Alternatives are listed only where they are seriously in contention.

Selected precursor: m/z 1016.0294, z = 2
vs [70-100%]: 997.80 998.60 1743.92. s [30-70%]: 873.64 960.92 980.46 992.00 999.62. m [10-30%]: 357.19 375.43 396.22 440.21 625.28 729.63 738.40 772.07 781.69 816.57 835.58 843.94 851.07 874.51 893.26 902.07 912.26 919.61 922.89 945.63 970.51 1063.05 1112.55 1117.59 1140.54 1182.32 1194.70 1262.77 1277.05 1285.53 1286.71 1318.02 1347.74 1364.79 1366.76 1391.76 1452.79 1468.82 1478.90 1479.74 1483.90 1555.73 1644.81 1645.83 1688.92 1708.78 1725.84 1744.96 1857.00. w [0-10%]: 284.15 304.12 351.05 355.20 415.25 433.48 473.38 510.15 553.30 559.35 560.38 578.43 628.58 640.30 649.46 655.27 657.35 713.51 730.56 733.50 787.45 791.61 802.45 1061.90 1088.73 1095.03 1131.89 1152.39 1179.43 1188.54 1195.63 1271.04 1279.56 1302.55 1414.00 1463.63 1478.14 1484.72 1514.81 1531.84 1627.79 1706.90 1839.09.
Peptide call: [+26.0157]-IWNLSENSTSGSTQLVLR
Probability: 0.90
Bonds covered: 13 of 17; From protein: F-box-like/WD repeat-containing protein TBL1XR1 (TBL1XR1, Q9BZK7); Residues: 195-212; Observed mass: 2030.044 Da; Order not shown by the fragments: I1-N3, N7-S8, T9-S10
Marked peaks: 440.21 [b3] | 553.30 [b4] | 628.58 [y5] | 640.30 [b5] | 729.63 [y6] | 787.45 [y15-H2O(2+)] | 816.57 [y7] | 873.64 [y8] | 874.51 [y8 M+1] | 970.51 [b8] | 1140.54 [b10-H2O] | 1262.77 [y12] | 1302.55 [b12] | 1391.76 [y13] | 1478.90 [y14] | 1479.74 [y14 M+1] | 1514.81 [b14-NH3] | 1531.84 [b14] | 1627.79 [b15-NH3] | 1644.81 [b15] | 1645.83 [b15 M+1] | 1688.92 [y16-NH3] | 1725.84 [b16-H2O] | 1743.92 [b16] | 1744.96 [b16 M+1] | 1839.09 [b17-H2O] | 1857.00 [b17]

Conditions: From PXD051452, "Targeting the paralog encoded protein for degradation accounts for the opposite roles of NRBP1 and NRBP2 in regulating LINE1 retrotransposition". Material from Homo sapiens was analysed. The peptides result from digestion with trypsin. Fragment tolerance: 0.5 m/z.